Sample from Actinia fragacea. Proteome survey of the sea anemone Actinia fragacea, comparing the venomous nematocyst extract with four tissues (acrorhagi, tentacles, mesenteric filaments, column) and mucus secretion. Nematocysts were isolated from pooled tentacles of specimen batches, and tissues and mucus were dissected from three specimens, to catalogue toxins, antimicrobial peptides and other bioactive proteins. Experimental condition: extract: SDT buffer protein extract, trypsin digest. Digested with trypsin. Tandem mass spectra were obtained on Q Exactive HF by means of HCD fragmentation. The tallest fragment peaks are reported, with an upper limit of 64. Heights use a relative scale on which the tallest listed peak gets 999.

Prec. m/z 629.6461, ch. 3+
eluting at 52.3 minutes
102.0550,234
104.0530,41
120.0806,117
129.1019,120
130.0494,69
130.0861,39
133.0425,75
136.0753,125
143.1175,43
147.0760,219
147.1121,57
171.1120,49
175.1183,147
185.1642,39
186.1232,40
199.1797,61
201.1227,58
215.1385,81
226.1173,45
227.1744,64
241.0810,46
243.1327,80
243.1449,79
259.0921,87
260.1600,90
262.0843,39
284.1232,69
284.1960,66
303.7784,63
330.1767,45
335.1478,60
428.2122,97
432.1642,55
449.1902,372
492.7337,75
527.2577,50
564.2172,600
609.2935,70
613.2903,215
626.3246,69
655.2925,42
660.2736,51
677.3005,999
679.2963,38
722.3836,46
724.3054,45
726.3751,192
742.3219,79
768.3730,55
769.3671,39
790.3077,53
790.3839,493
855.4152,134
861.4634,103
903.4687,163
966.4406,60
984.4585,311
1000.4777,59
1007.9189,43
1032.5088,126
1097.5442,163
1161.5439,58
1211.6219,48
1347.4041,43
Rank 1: NKSPGEIEELILDNC(cam)R (firm, 98%)
Modified residues: carbamidomethylation on C15; Molecular formula: C78H131N23O29S; Precursor mass error: -2.1 ppm; Share of listed intensity explained: 73%; Backbone bonds with an ion: 12 of 15; From protein: Acidic leucine-rich nuclear phosphoprotein 32 family member B-like (LOC116288169, A0A6P8HDY6); Position in protein: 11-26
Identified fragments: y(1) +R 175.1183, y(2) +C(cam) 335.1478, y(3) +N 449.1902, y(4) +D 564.2172, y(5) +L 677.3005, y(6) +I 790.3839, y(7) +L 903.4687, y(8) +E 1032.5088, y(9) +E 1161.5439, b(2) +NK 243.1449, b(3) +S 330.1767, b(6) +PGE 613.2903, b(7) +I 726.3751, b(8) +E 855.4152, b(8)^2 428.2122, b(9) +E 984.4585, b(9)^2 492.7337, b(10) +L 1097.5442, y(3)-17 432.1642, y(5)-17 660.2736, b(2)-17 226.1173, b(9)-18 966.4406, b(14)-17^2 768.3730, int LI-28 199.1797, int EI-28 215.1385, int LI 227.1744, int EE-18 241.0810, int EI 243.1327, int EE 259.0921, int PGE 284.1232, int PGEIEE 655.2925, immonium E 102.0550, immonium C(cam) 133.0425